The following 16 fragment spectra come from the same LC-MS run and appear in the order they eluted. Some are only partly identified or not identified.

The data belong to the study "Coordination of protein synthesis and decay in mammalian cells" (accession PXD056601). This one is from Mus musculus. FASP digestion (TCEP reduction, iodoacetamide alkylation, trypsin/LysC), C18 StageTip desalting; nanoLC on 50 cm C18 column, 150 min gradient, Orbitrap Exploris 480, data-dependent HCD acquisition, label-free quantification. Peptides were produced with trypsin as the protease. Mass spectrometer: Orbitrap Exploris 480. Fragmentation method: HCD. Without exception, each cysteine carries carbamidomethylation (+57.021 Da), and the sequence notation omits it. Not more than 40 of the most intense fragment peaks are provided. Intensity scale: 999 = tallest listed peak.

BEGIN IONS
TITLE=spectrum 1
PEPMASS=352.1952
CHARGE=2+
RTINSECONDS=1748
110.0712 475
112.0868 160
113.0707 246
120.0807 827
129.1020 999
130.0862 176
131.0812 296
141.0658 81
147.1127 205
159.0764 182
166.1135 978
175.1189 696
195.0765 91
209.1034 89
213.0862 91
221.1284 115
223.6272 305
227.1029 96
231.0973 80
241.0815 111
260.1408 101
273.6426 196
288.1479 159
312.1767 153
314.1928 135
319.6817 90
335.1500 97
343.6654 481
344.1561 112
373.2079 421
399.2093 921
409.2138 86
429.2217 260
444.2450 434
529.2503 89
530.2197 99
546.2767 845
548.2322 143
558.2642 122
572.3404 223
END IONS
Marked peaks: none made
Putative peptide: none found
Observed mass: 702.376 Da

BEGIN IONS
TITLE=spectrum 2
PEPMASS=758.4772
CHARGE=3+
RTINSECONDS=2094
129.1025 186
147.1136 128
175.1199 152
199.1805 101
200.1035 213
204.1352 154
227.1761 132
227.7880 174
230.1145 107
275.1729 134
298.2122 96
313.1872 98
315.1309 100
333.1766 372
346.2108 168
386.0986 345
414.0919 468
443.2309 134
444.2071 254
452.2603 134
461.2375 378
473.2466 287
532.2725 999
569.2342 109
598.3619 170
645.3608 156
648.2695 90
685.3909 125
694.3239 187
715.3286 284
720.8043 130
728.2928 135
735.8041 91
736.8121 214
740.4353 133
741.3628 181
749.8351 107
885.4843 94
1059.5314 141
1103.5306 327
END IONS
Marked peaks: none made
Putative peptide: no peptide assigned
Observed mass: 2272.410 Da

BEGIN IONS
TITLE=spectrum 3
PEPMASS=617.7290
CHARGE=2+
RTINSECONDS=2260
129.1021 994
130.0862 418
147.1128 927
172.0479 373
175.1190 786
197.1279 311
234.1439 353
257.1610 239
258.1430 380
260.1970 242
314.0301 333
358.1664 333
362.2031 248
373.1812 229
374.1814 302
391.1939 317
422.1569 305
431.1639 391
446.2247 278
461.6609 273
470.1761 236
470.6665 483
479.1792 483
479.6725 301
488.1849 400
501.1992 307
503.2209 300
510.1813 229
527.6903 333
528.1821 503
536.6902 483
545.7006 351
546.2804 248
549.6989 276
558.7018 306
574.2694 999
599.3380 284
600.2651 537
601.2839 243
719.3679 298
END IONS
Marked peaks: none made
Putative peptide: no reliable match
Observed mass: 1233.443 Da

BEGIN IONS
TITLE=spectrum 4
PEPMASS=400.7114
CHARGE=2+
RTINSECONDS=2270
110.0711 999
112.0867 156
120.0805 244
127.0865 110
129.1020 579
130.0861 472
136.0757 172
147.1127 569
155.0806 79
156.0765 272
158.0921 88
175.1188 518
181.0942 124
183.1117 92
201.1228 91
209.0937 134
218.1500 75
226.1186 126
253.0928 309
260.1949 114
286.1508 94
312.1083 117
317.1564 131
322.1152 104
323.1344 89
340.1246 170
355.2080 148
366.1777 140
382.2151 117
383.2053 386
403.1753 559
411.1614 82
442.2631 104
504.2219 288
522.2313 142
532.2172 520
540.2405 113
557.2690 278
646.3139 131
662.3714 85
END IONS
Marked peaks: 147.1127 y1+ +K, 260.1949 y2+ +L, 129.1020 y1-H2O+, 130.0861 y1-NH3+, 442.2631 y4-H2O+, 209.0937 b2-H2O+, 323.1344 b3-H2O+
Putative peptide: EPNEALK
Confidence: outside chance
Observed mass: 799.408 Da
Probably co-isolated: RMDEISDHAK, charge 3, m/z 401.19; its peaks: 218.1500 y2+, 355.2080 y3+, 403.1753 b3+, 532.2172 b4+, 557.2690 y5+

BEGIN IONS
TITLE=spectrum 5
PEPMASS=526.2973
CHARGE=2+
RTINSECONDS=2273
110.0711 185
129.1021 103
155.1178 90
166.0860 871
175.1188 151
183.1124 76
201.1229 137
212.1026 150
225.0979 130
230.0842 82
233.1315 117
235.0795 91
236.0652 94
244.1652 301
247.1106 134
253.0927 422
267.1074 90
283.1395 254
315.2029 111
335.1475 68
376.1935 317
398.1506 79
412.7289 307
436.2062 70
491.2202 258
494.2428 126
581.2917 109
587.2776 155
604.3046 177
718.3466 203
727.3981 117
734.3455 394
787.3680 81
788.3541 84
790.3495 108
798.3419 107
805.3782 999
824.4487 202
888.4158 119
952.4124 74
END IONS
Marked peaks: none made
Putative peptide: no peptide assigned
Observed mass: 1050.580 Da
Several fragments fit a peptide of similar m/z: VM(+15.99)SNLDSNR, charge 2, m/z 526.24; its peaks: 175.1188 y1+, 247.1106 b2+, 376.1935 y3+, 491.2202 y4+, 604.3046 y5+, 718.3466 y6+, 805.3782 y7+, 952.4124 y8+

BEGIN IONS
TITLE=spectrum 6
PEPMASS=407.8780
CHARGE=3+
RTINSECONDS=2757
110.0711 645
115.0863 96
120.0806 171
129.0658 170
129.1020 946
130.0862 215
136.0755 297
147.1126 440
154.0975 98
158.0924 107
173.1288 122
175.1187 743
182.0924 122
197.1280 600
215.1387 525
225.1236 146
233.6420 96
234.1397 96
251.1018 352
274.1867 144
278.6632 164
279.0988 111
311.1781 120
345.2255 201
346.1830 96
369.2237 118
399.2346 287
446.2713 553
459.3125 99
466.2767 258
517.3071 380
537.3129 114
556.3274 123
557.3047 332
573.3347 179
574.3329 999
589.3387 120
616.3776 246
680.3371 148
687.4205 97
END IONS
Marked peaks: none made
Putative peptide: not identified
Observed mass: 1220.612 Da

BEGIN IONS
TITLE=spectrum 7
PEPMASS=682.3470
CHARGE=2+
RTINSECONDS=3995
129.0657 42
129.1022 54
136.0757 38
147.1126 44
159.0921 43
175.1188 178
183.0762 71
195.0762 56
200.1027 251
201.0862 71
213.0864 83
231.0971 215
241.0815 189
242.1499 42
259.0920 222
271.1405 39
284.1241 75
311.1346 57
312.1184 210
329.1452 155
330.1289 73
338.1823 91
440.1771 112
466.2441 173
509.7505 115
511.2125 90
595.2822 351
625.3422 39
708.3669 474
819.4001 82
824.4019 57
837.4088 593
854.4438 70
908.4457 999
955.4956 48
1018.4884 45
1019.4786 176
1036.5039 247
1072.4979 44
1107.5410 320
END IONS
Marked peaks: none made
Putative peptide: none found
Observed mass: 1362.679 Da
Several fragments fit a peptide of similar m/z: EEAQAEIEQYR, charge 2, m/z 683.32; its peaks: 175.1188 y1+, 259.0920 b2+, 330.1289 b3+, 338.1823 y2+, 466.2441 y3+, 595.2822 y4+, 708.3669 y5+, 837.4088 y6+, 908.4457 y7+, 1036.5039 y8+, 1107.5410 y9+

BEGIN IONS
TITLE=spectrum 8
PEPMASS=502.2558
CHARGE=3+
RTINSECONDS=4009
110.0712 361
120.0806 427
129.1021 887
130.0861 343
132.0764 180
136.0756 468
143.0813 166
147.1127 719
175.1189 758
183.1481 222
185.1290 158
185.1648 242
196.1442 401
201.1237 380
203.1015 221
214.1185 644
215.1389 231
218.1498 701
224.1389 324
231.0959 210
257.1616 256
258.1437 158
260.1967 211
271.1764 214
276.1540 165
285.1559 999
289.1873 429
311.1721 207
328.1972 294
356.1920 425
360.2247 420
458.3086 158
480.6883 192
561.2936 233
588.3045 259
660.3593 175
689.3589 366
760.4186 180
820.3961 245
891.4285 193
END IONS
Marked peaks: none made
Putative peptide: not identified
Observed mass: 1503.746 Da

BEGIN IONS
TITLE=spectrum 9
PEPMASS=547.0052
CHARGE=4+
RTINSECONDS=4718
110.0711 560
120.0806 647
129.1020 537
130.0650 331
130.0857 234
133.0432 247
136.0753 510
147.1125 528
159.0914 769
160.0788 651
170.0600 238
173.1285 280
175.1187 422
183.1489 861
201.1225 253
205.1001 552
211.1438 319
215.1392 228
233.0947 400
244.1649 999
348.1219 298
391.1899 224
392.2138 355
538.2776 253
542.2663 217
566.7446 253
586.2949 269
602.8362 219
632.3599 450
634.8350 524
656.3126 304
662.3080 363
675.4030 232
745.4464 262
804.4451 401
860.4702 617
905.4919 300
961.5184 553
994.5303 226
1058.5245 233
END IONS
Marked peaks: none made
Putative peptide: unidentified
Observed mass: 2183.992 Da

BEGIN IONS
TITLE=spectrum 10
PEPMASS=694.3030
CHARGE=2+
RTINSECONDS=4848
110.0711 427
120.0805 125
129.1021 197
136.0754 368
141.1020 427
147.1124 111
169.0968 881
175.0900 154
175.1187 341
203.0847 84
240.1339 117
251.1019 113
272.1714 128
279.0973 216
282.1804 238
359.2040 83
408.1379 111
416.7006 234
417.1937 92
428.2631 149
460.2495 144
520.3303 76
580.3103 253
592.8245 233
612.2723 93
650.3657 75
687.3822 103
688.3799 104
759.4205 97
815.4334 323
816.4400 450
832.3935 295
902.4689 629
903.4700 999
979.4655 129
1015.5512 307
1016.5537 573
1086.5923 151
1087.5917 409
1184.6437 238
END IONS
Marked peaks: none made
Putative peptide: unidentified
Observed mass: 1386.591 Da

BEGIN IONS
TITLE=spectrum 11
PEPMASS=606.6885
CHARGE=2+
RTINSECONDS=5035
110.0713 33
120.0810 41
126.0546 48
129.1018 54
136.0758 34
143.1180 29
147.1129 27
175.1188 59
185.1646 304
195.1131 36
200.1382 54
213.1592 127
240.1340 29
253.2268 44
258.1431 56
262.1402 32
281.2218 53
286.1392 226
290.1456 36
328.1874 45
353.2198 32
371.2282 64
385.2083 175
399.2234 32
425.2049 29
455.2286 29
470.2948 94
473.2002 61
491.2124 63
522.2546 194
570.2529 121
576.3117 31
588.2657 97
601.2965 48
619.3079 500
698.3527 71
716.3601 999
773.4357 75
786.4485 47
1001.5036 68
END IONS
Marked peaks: none made
Putative peptide: unknown
Observed mass: 1211.362 Da

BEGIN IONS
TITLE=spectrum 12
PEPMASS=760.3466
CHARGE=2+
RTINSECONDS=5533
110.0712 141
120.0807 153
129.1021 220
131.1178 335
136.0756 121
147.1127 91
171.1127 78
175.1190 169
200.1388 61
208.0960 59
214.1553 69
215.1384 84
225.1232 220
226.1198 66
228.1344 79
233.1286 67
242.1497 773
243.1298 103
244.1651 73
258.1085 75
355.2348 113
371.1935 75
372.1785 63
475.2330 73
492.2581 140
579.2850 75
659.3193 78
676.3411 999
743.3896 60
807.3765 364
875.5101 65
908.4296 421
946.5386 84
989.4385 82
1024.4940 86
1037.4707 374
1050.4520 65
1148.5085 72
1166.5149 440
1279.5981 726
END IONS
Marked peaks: none made
Putative peptide: unassigned
Observed mass: 1518.679 Da

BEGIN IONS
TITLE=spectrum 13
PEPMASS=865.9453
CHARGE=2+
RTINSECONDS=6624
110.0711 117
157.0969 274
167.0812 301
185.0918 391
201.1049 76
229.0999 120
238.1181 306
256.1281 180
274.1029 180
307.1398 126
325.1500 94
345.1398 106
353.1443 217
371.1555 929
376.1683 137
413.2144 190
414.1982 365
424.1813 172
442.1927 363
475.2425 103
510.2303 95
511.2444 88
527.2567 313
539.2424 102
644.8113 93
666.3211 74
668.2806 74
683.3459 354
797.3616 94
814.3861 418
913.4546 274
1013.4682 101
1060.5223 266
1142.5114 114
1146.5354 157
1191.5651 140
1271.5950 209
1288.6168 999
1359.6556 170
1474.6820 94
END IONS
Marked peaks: none made
Putative peptide: not identified
Observed mass: 1729.876 Da

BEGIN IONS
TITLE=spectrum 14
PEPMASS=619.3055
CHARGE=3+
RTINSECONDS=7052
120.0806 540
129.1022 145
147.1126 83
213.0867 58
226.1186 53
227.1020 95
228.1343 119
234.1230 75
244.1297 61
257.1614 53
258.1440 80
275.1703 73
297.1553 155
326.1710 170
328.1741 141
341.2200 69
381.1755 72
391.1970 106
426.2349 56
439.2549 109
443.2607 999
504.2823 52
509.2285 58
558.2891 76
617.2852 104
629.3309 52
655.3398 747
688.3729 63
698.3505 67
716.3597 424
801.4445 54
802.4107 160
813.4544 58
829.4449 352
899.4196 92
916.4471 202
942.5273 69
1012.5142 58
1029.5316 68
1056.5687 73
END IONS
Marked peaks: none made
Putative peptide: unidentified
Observed mass: 1854.895 Da
Several fragments fit a peptide of similar m/z: DKFPEVIINFPDPAQK, charge 3, m/z 620.00; its peaks: 147.1126 y1+, 244.1297 b2+, 275.1703 y2+, 391.1970 b3+, 443.2607 y4+, 558.2891 y5+, 655.3398 y6+, 716.3597 b6+, 802.4107 y7+, 829.4449 b7+, 916.4471 y8+, 942.5273 b8+, 1029.5316 y9+, 1056.5687 b9+

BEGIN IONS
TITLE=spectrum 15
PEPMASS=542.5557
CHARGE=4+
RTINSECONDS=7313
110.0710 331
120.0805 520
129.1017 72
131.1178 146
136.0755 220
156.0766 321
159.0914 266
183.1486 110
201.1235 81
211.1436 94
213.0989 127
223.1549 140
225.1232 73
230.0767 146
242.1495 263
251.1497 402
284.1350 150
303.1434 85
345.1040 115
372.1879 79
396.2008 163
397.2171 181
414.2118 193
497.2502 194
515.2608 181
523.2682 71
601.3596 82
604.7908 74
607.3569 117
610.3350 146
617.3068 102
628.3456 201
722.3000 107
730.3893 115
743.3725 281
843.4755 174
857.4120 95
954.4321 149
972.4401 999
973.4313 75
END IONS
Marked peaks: none made
Putative peptide: none found
Observed mass: 2166.194 Da

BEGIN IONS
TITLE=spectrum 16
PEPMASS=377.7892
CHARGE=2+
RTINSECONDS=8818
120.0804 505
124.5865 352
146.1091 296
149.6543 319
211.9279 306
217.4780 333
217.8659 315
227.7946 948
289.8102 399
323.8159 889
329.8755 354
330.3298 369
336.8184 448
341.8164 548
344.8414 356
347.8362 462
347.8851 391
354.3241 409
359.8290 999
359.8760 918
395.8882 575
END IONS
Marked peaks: none made
Putative peptide: no confident match
Observed mass: 753.564 Da